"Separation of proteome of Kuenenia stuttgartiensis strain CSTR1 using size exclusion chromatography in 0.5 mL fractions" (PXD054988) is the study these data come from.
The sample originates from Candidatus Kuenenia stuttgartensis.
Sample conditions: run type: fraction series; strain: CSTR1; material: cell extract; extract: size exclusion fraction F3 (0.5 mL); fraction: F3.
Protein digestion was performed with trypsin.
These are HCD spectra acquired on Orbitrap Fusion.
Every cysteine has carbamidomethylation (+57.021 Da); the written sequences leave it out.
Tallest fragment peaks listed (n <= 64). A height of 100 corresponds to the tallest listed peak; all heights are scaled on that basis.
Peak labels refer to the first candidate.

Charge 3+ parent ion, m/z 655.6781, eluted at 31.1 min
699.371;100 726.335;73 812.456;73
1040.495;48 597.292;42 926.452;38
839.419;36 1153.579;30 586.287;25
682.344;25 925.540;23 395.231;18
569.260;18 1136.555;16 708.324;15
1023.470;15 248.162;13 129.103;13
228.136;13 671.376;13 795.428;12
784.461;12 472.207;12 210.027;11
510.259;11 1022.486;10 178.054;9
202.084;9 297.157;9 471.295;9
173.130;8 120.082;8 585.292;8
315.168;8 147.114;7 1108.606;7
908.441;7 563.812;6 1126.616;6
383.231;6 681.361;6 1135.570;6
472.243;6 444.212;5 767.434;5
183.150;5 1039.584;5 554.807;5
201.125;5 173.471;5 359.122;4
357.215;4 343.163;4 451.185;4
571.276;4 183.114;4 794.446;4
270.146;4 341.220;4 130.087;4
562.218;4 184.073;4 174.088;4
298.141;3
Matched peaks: 147.114 -> y1; 248.162 -> y2; 395.231 -> y3; 510.259 -> y4; 597.292 -> y5; 726.335 -> y6; 839.419 -> y7; 926.452 -> y8; 1040.495 -> y9; 1153.579 -> y10; 357.215 -> b3; 472.243 -> b4; 586.287 -> b5; 699.371 -> b6; 812.456 -> b7; 925.540 -> b8; 1039.584 -> b9; 1126.616 -> b10; 563.812 -> b10^2+; 129.103 -> y1-18; 130.087 -> y1-17; 708.324 -> y6-18; 908.441 -> y8-18; 1022.486 -> y9-18; 1023.470 -> y9-17; 1135.570 -> y10-18; 1136.555 -> y10-17; 569.260 -> b5-17; 681.361 -> b6-18; 682.344 -> b6-17; 794.446 -> b7-18; 795.428 -> b7-17; 1108.606 -> b10-18; 554.807 -> b10-18^2+; 671.376 -> a6; 784.461 -> a7; 173.130 -> internal SL-28; 174.088 -> internal NS-28; 183.114 -> internal SL-18; 184.073 -> internal NS-18; 201.125 -> internal SL; 202.084 -> internal NS; 228.136 -> internal NL; 297.157 -> internal LNS-18; 315.168 -> internal LNS; 341.220 -> internal NLI; 343.163 -> internal DNL; 359.122 -> internal EDN; 444.212 -> internal NSLE; 451.185 -> internal SDFT; 472.207 -> internal EDNL; 120.082 -> immonium F
Candidate peptides:
1. KVEDNLILNSLESDFTK | 0.99
Modifications: none; Chemical formula: C86H141N21O31; Theoretical neutral mass: 1964.0102 Da; Mass error: +1.1 ppm; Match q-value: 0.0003; From protein: DNA-directed RNA polymerase subunit beta (rpoB, Q1Q128); Taxon: Kuenenia stuttgartiensis; Precursor neutral mass: 1964.012 Da; Residues whose order the peaks leave open: K1-E3